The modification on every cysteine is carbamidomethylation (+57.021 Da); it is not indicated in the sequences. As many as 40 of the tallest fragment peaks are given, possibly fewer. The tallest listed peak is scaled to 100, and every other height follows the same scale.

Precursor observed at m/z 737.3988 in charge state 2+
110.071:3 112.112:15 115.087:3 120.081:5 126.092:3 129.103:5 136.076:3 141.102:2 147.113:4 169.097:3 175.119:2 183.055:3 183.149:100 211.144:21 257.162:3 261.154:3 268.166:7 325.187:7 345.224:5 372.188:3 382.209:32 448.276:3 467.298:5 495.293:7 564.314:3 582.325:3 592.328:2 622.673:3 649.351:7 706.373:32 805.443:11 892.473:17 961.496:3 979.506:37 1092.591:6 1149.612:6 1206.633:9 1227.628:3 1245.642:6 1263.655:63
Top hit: [Delta:H(2)C(2)]-AIGGGLSSVGGGSSTIK, 0.65
Measured neutral mass: 1472.783 Da
Labelled peaks: a2 (183.149); y15 (1263.655); y11 (979.506); b5 (382.209); y8 (706.373); b2 (211.144); y10 (892.473); y9 (805.443); y14 (1206.633); b4 (325.187); y7 (649.351); b3 (268.166); b6 (495.293); y13 (1149.612); y12 (1092.591); y15-H2O (1245.642); y1-H2O (129.103); a6 (467.298); y1 (147.113); b7 (582.325); y4 (448.276); y11-H2O (961.496); b7-H2O (564.314); y6 (592.328)

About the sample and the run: The sample was obtained from Homo sapiens. Sample conditions: strain: HEK293T; material: cell lysate pulldown; extract: neutravidin affinity pulldown. Digestion of the proteins employed trypsin. Measurements were performed with Orbitrap Exploris 480 as the instrument. Fragment m/z values are singly charged equivalents where a charge could be assigned, and as recorded otherwise.